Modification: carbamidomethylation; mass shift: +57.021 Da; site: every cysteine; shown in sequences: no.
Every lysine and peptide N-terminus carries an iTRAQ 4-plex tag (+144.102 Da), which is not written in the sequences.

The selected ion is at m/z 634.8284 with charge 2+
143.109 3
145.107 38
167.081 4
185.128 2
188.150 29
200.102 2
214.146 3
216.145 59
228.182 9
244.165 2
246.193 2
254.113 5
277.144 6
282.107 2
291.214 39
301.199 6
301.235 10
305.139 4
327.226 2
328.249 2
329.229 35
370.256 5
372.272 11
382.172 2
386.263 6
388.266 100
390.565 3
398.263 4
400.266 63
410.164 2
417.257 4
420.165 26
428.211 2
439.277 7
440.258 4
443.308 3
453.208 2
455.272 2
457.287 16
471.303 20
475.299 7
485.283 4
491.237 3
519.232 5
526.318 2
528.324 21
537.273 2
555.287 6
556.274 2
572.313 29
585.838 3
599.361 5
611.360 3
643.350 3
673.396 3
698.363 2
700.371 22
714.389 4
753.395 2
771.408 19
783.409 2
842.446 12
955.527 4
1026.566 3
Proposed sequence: ALAAGADS(+79.97)PK
Conf.: very high
Runners-up: -
Modifications: phosphorylation on S8; Cleavages seen: 9 of 9; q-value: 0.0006; Protein: TBC1 domain family member 10B (TBC1D10B, Q4KMP7); Protein positions: 125-134; Taxon: Homo sapiens; Observed mass: 1267.642 Da; Residues whose order the peaks leave open: none
Fragment assignments:
143.109 3 ?
145.107 38 cleaved tag
167.081 4 ?
185.128 2 int LA
188.150 29 a1
200.102 2 int AAG
214.146 3 ?
216.145 59 b1
228.182 9 ?
244.165 2 ?
246.193 2 ?
254.113 5 ?
277.144 6 ?
282.107 2 ?
291.214 39 y1
301.199 6 ?
301.235 10 a2
305.139 4 ?
327.226 2 ?
328.249 2 ?
329.229 35 b2
370.256 5 y2-H2O
372.272 11 a3
382.172 2 ?
386.263 6 ?
388.266 100 y2
390.565 3 ?
398.263 4 ?
400.266 63 b3
410.164 2 ?
417.257 4 ?
420.165 26 ?
428.211 2 ?
439.277 7 ?
440.258 4 ?
443.308 3 a4
453.208 2 ?
455.272 2 ?
457.287 16 y3-H3PO4
471.303 20 b4
475.299 7 ?
485.283 4 ?
491.237 3 ?
519.232 5 ?
526.318 2 ?
528.324 21 b5
537.273 2 ?
555.287 6 ?
556.274 2 ?
572.313 29 y4-H3PO4
585.838 3 p-H3PO4++
599.361 5 b6
611.360 3 ?
643.350 3 y5-H3PO4
673.396 3 ?
698.363 2 ?
700.371 22 y6-H3PO4
714.389 4 b7
753.395 2 ?
771.408 19 y7-H3PO4
783.409 2 b8-H3PO4
842.446 12 y8-H3PO4
955.527 4 y9-H3PO4
1026.566 3 ?

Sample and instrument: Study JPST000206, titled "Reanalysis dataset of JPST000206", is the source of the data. Species sampled: Homo sapiens. The sample: strain: HCT116; material: cells; extract: IMAC phosphopeptide enrichment; itraq mix: metastatic clone (116, 117) and non-metastatic parent clone (114, 115). Digestion of the proteins employed trypsin. Data were collected on LTQ Orbitrap Velos.